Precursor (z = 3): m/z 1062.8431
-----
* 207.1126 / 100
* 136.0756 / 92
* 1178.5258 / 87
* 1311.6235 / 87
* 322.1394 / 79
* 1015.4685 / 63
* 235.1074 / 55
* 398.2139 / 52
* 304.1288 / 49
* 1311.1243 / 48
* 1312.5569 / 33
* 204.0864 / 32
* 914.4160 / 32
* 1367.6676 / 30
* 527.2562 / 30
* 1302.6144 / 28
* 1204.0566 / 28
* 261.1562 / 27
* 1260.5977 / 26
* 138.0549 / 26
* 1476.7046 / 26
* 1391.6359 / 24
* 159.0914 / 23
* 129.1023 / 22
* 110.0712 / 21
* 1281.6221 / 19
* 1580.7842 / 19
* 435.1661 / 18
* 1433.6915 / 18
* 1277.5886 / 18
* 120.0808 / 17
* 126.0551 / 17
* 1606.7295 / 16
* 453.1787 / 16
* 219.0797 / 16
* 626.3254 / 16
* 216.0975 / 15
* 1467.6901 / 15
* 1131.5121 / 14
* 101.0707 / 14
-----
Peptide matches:
- AYSMLTITERDWLSQNVYTC(cam)QVEHNK (0.90)
Mods: carbamidomethylation on C20; Chemical formula: C138H212N38O45S2; Calculated mass: 3185.4910 Da; Precursor error: +5.2 ppm; Explained intensity: 88%; Cleavages seen: 18 of 25; Neutral mass: 3185.507 Da; Order taken from the database: A1-Y2, T8-D11, S14-Q15, C20-Q21, N25-K26
What each peak is: {"immonium Q": 101.0707, "immonium H": 110.0712, "y1-18": 129.1023, "immonium Y": 136.0756, "immonium W": 159.0914, "a2": 207.1126, "int. SQ": 216.0975, "int. SM": 219.0797, "b2": 235.1074, "y2": 261.1562, "b3-18": 304.1288, "b3": 322.1394, "y3": 398.2139, "b4-18": 435.1661, "b4": 453.1787, "y4": 527.2562, "y5": 626.3254, "y7": 914.4160, "y8": 1015.4685, "y9": 1178.5258, "y19^2": 1204.0566, "y20^2": 1260.5977, "y10": 1277.5886, "b11": 1281.6221, "y21-17^2": 1302.6144, "y21^2": 1311.1243, "y21^2 isotope": 1311.6235, "y22^2": 1367.6676, "y11": 1391.6359, "b12": 1467.6901, "y24^2": 1476.7046, "b13": 1580.7842, "y13": 1606.7295}

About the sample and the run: The digestion used trypsin. Note that the instrument was Orbitrap Exploris 480.